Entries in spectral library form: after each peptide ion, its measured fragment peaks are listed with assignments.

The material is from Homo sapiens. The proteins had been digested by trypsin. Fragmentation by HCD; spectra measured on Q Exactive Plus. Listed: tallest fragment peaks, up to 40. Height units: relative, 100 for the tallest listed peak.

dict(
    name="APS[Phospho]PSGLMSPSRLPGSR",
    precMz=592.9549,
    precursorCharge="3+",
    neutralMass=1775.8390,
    Mz=[120.081,129.102,139.086,140.010,141.102,167.081,169.097,175.119,185.092,224.103,238.118,254.113,260.196,265.058,336.094,416.224,435.251,478.767,479.684,488.290,504.266,534.727,543.732,544.292,557.311,600.829,628.350,629.340,663.849,672.854,677.847,721.381,755.892,769.889,789.321,852.467,902.405,939.498,1048.510,1146.494],
    h=[14,14,11,16,21,31,23,17,13,9,14,17,10,19,12,16,12,23,9,41,32,15,21,45,9,15,11,59,15,44,26,93,41,66,9,11,9,9,100,11],
    assignment=["","","","","a2","PS-18 internal","b2","y1","PS internal","","b3-98","","","PS[Phospho] internal","b3","y4","y8^2","y9^2","","","","","","y10^2","","y11^2","","y12^2","y13-18^2","y13^2","","y14^2","y15-98^2","","","y8-17","","y9-17","",""]
)
Certainty: 0.99

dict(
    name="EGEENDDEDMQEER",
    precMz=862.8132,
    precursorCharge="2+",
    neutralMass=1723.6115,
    Mz=[102.055,109.257,129.102,130.050,138.311,167.392,169.061,175.118,187.071,195.524,226.082,241.082,259.091,270.108,298.102,304.161,352.715,386.971,427.144,433.204,450.002,506.146,561.258,692.298,737.342,764.883,765.373,794.955,807.321,936.364,986.521,1051.389,1166.411,1280.452],
    h=[100,15,79,19,17,17,21,89,83,16,19,77,19,30,94,85,19,17,20,66,18,19,69,99,26,67,31,22,96,63,19,63,37,68],
    assignment=["a1","","","","","","b2-18","y1","b2","","","EE-18 internal","EE internal","","b3-18","y2","","","b4-18","y3","","","y4","y5","","","","","y6","y7","","y8","y9","y10"]
)
Certainty: 0.99

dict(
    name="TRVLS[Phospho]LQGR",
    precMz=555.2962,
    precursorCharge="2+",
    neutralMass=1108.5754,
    Mz=[101.071,102.055,110.071,112.087,113.071,115.087,116.071,120.081,129.066,129.102,130.086,136.076,141.102,147.113,158.092,169.097,175.119,199.109,221.127,241.129,258.154,272.173,377.730,428.225,455.780,469.779,470.310,473.281,484.294,497.302,497.795,506.306,506.365,506.385,515.311,542.302,652.408,655.387,754.455,780.466],
    h=[1,3,4,5,1,4,3,1,2,25,2,2,3,3,7,3,12,2,1,11,3,2,1,1,2,2,2,3,13,5,4,100,1,1,19,3,3,5,8,3],
    assignment=["imm Q","","","imm R-17","","","","","","","","","","","y1-17","","y1","","","b2-17","b2","","y7-98^2","","y8-98^2","","b4","y4","","","","p-98^2","","","","y5-98","b6-98","y6-98","y7-98","b7-98"]
)
Certainty: 0.99